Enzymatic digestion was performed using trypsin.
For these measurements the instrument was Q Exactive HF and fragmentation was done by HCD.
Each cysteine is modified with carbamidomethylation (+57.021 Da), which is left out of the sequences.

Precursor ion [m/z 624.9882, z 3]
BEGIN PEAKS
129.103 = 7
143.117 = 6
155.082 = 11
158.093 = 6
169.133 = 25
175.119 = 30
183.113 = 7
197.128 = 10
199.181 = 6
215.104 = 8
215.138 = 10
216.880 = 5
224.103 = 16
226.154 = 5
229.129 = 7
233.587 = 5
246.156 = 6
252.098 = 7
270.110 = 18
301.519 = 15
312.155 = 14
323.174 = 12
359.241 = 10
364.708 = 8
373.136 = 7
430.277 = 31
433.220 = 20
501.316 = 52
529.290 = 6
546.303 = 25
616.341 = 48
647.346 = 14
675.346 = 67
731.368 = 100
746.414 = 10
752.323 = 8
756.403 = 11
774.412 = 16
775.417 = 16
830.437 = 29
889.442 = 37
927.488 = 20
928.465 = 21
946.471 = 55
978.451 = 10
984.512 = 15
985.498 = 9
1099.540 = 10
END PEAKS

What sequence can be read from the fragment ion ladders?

The precursor has m/z 624.9882 and charge 3+, which gives a neutral mass of 1871.943 Da.

y fragments, read from the C-terminus, starting with one water and one proton (19.018):
y1 175.119: +156.101 = R
y2 246.156: +71.037 = A
y3 359.241: +113.085 = L/I
y4 430.277: +71.036 = A
y5 501.316: +71.039 = A
y6 616.341: +115.025 = D
y7 731.368: +115.027 = D
y8 830.437: +99.069 = V
y9 927.488: +97.051 = P
y10 984.512: +57.024 = G
y11 1099.540: +115.028 = D
Between the last y ion and the whole peptide (MH+): 773.41 = residues left unassigned

b-ion series, N-terminus onward, starting at 1.007 (a proton):
b? 433.220: +432.213 = residues left unassigned
b? 546.303: +113.083 = L/I
b? 675.346: +129.043 = E
b? 774.412: +99.066 = V
b? 889.442: +115.030 = D
b? 946.471: +57.029 = G

These steps get as far as [432.213 Da]LEVDGPVDDAALAR, leaving the gaps open. L stands for leucine or isoleucine, which have the same mass.

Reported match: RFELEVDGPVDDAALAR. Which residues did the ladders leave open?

The gap of 432.213 is RFE, calculated 432.212.
Peptide mass: 1871.938 Da (calculated).

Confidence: confident
What each peak is:
175.119  y(1)
246.156  y(2)
359.241  y(3)
430.277  y(4)
501.316  y(5)
616.341  y(6)
731.368  y(7)
830.437  y(8)
927.488  y(9)
984.512  y(10)
1099.540  y(11)
433.220  b(3)
546.303  b(4)
675.346  b(5)
774.412  b(6)
889.442  b(7)
946.471  b(8)
158.093  y(1)-17
229.129  y(2)-17
756.403  b(6)-18
155.082  GP internal
169.133  PV-28 internal
197.128  PV internal
215.104  VD internal
270.110  DGP internal
312.155  PVD internal
373.136  DDAA internal
775.417  b(6) isotope